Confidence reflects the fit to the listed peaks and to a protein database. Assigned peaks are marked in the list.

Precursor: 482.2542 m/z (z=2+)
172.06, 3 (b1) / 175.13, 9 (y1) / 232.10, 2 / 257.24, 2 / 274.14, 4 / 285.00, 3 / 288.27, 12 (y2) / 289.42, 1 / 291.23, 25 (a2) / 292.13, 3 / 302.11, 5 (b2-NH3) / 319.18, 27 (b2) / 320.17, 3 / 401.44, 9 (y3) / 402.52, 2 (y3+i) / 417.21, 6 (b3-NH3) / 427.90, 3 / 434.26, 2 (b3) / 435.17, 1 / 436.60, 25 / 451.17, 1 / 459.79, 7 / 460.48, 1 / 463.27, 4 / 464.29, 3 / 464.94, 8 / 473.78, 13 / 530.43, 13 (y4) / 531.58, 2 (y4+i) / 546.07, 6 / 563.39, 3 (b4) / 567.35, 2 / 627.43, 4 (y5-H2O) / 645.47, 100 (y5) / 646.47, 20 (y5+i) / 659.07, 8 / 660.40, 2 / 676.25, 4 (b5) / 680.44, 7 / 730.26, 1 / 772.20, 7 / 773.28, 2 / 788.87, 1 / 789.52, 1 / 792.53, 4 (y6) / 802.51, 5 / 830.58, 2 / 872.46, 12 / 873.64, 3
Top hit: [Carbamidomethyl]-NFDEILR, probability 65%
Neutral mass: 962.494 Da

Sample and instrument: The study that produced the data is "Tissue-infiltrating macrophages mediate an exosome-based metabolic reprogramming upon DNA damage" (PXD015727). The sample under study is from Mus musculus. Sample details: run type: fraction series; material: bone marrow-derived macrophage conditioned medium; medium: serum-free medium; time: 24 hours culture; extract: SDS-PAGE gel slices, in-gel trypsin digest. Proteins were subjected to digestion with trypsin. The instrument used was LTQ Orbitrap. The fragment scans are low resolution (about ±0.5 m/z).